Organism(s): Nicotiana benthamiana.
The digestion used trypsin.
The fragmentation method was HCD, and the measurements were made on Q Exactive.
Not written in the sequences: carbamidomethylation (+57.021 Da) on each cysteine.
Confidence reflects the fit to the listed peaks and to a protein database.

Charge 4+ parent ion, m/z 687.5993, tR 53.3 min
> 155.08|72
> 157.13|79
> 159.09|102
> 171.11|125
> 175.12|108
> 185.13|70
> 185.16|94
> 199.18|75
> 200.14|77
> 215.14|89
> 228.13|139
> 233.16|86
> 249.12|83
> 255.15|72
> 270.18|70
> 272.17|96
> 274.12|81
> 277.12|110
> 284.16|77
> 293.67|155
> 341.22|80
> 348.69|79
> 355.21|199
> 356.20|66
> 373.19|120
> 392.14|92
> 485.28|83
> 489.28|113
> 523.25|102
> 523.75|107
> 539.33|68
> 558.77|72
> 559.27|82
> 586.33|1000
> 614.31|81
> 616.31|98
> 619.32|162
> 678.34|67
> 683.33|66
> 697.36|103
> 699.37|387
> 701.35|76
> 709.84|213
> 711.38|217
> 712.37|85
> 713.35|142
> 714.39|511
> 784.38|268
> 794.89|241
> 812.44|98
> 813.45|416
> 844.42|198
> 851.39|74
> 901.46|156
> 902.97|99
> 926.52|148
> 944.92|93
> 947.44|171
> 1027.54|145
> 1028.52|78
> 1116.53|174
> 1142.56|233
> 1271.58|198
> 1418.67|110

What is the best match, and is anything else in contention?
ALQEAAEAYLVGLFEDTNLCAIHAK
P(correct): 99%
Also possible: -

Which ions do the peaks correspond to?
mz,ion
699.37,y6
784.38,b8
794.89,y14^2
1142.56,y10
709.84,y12^2
355.21,y3
1271.58,y11
844.42,y15^2
947.44,b9
1027.54,y9
713.35,b7
1418.67,y12
812.44,y7
392.14,int FED
157.13,a2
200.14,y2-H2O
270.18,int LVG
185.13,b2
539.33,y5
683.33,precursor-NH3^4

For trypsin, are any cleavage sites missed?
None were missed.